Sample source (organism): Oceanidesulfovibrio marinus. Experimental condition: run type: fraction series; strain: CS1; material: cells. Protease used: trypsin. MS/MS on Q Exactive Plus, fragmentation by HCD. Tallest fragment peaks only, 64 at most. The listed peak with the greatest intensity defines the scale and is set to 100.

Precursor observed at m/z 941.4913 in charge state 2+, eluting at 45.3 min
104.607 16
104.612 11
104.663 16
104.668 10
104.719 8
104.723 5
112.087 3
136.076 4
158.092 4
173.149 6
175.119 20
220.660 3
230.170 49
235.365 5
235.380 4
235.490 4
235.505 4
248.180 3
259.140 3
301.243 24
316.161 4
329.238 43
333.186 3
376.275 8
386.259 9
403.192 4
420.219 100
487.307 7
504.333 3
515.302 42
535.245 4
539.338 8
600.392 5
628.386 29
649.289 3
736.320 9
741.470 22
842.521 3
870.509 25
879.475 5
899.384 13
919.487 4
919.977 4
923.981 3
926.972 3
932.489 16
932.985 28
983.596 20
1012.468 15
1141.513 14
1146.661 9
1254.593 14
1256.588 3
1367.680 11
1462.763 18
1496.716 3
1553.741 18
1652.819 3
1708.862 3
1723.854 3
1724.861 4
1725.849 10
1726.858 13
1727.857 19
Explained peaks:
* 175.119 = y1 +R
* 333.186 = y3 +GT
* 420.219 = y4 +S
* 535.245 = y5 +D
* 649.289 = y6 +N
* 736.320 = y7 +S
* 899.384 = y8 +Y
* 1012.468 = y9 +I
* 1141.513 = y10 +E
* 1254.593 = y11 +I
* 1367.680 = y12 +I
* 1496.716 = y13 +E
* 1553.741 = y14 +G
* 329.238 = b1 +(tmt)-V
* 386.259 = b2 +G
* 515.302 = b3 +E
* 628.386 = b4 +I
* 741.470 = b5 +I
* 870.509 = b6 +E
* 983.596 = b7 +I
* 1146.661 = b8 +Y
* 1462.763 = b11 +SND
* 158.092 = y1-17
* 259.140 = y2-17
* 316.161 = y3-17
* 403.192 = y4-17
* 301.243 = a1
* 487.307 = a3
* 600.392 = a4
* 842.521 = a6
* 932.489 = parent-18^2
* 932.985 = parent-17^2
* 112.087 = imm. R-17
* 136.076 = imm. Y
* 230.170 = cleaved tag
Matches:
#1 (tmt)-VGEIIEIYSNDSGTR	0.99
Error: -0.1 ppm
Share of listed intensity explained: 76%
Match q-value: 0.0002
Protein: Sulfurtransferase TusA family protein (DQK91_16360, A0A6P1ZDI1)
Location: 38-52
Residues whose order the peaks leave open: G13-T14